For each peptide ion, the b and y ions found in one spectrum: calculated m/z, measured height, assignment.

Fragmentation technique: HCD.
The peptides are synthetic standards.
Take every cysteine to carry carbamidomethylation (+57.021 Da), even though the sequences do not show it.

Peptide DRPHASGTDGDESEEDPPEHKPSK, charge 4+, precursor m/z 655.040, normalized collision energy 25
"147.1128","8" <y1>;
"253.6271","37" <b4^2+>;
"272.1353","14" <b2>;
"289.1457","69" <b5^2+>;
"298.6794","10" <y5^2+>;
"331.1976","47" <y3>;
"332.6617","54" <b6^2+>;
"361.1725","31" <b7^2+>;
"411.6963","55" <b8^2+>;
"459.2926","10" <y4>;
"460.2534","999" <y8^2+>;
"469.2097","56" <b9^2+>;
"497.7205","8" <b10^2+>;
"506.2470","50" <b4>;
"517.7669","35" <y9^2+>;
"555.2339","61" <b11^2+>;
"577.2841","24" <b5>;
"582.2882","15" <y10^2+>;
"596.3515","9" <y5>;
"619.7552","65" <b12^2+>;
"646.8095","31" <y11^2+>;
"663.2712","36" <b13^2+>;
"680.9592","14" <y19^3+>;
"690.3255","41" <y12^2+>;
"704.6382","17" <y20^3+>;
"720.2897","13" <b20^3+>;
"727.7925","57" <b14^2+>;
"754.8468","32" <y13^2+>;
"762.9880","22" <b21^3+>;
"782.6754","12" <y22^3+>;
"792.3138","59" <b15^2+>;
"812.3603","14" <y14^2+>;
"822.4468","28" <y7>;
"849.8273","614" <b16^2+>;
"898.3845","48" <y16^2+>;
"919.4996","61" <y8>;
"937.4122","12" <b9>;
"948.9083","11" <y17^2+>;
"977.4191","31" <y18^2+>;
"1020.9351","43" <y19^2+>

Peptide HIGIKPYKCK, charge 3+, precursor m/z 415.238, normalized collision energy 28
"147.1128","220" <y1>;
"251.1503","586" <b2>;
"307.1435","278" <y2>;
"308.1717","236" <b3>;
"323.7054","172" <b6^2+>;
"348.1809","999" <y5^2+>;
"405.2371","66" <b7^2+>;
"412.2284","83" <y6^2+>;
"421.2558","487" <b4>;
"435.2384","212" <y3>;
"469.2845","70" <b8^2+>;
"497.2811","691" <y8^2+>;
"549.3508","124" <b5>;
"553.8232","448" <y9^2+>;
"598.3018","232" <y4>;
"695.3545","720" <y5>

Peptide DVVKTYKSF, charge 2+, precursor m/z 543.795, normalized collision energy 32
"166.0863","400" <y1>;
"215.1026","999" <b2>;
"253.1183","769" <y2>;
"314.1711","180" <b3>;
"381.2133","237" <y3>;
"387.2133","209" <y6^2+>;
"417.7396","26" <b7^2+>;
"436.7475","371" <y7^2+>;
"442.2660","86" <b4>;
"461.2556","357" <b8^2+>;
"486.2816","112" <y8^2+>;
"543.3137","248" <b5>;
"645.3243","488" <y5>;
"706.3770","174" <b6>;
"773.4192","750" <y6>;
"834.4720","210" <b7>;
"872.4876","552" <y7>;
"921.5040","56" <b8>